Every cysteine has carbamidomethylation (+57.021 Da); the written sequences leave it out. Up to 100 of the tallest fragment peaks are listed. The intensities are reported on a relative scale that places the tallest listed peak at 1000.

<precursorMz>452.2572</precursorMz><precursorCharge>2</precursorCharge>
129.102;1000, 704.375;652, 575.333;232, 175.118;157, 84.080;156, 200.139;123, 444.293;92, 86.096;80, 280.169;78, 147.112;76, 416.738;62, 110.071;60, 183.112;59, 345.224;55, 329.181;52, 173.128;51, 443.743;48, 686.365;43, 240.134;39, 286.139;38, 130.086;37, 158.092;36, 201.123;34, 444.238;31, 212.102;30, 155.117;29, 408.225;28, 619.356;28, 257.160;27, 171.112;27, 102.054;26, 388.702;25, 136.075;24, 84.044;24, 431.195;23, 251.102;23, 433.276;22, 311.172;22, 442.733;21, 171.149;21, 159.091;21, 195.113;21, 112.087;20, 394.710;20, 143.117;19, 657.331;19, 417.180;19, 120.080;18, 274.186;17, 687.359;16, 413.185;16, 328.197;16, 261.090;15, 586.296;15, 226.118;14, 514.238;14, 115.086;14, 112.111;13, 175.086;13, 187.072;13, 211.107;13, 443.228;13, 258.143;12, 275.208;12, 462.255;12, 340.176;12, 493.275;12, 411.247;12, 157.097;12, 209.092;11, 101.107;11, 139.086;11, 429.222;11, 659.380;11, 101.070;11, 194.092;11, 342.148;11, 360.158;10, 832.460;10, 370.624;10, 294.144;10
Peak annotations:
  175.12 y1+
  274.19 y2+
  345.22 y3+
  444.29 y4+
  575.33 y5+
  704.38 y6+
  416.74 y7++
  200.14 b2+
  329.18 b3+
  158.09 y1-NH3+
  257.16 y2-NH3+
  328.20 y3-NH3+
  686.37 y6-H2O+
  408.23 y7-NH3++
  183.11 b2-NH3+
  311.17 b3-H2O+
  443.74 p-NH3++
  143.12 internal VA-CO
  171.11 internal VA
  240.13 internal KE-H2O
  258.14 internal KE
  261.09 internal EM
  342.15 internal EMV-H2O
  360.16 internal EMV
  431.20 internal EMVA
  84.04 immonium E-H2O
  84.08 immonium K-NH3
  101.11 immonium K
  102.05 immonium E
  112.09 immonium R-NH3
Suggested sequence: AKEMVAVR (0.99)
Modifications: none | Monoisotopic mass: 902.5008 Da | Bonds covered: 7 of 7 | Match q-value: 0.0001 | Order taken from the database: none

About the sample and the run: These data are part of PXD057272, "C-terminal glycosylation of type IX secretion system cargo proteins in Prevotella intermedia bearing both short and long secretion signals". Sampled organism(s): Prevotella intermedia ATCC 25611 = DSM 20706. Peptides were generated by digestion with trypsin. MS used: Orbitrap Fusion Lumos.